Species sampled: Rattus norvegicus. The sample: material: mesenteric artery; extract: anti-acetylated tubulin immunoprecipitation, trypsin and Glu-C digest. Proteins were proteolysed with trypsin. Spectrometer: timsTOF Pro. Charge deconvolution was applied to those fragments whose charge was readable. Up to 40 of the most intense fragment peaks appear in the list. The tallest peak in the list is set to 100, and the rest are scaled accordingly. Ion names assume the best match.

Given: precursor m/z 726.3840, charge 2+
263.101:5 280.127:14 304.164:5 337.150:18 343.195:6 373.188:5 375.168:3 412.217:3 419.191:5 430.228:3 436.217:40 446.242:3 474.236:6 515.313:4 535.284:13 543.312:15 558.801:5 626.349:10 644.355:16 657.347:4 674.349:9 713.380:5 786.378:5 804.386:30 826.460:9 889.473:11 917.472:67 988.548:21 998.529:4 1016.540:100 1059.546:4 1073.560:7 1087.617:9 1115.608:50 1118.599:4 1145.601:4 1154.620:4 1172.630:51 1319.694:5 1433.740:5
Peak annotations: {"263.101": "y2-NH3+", "280.127": "y2+", "304.164": "internal VGF", "337.150": "y3+", "343.195": "b3+", "373.188": "internal C(+57.02)LV", "375.168": "internal LTC(+57.02)", "412.217": "b4-H2O+", "419.191": "y4-NH3+", "430.228": "b4+", "436.217": "y4+", "474.236": "internal TC(+57.02)LV", "515.313": "a5+", "535.284": "y5+", "543.312": "b5+", "626.349": "b6-H2O+", "644.355": "b6+", "786.378": "b7-H2O+", "804.386": "b7+", "889.473": "a8+", "917.472": "b8+", "988.548": "a9+", "998.529": "b9-H2O+", "1016.540": "b9+", "1087.617": "a10+", "1115.608": "b10+", "1154.620": "b11-H2O+", "1172.630": "b11+", "1319.694": "b12+"}
What it could be:
1. KDVSLTC(+57.02)LVVGFN (probable)
Molecular formula: C64H106N16O20S
Calculated monoisotopic mass: 1450.7490 Da
Specificity: one end was not made by the enzyme
Residues the ladder does not order: K1-V3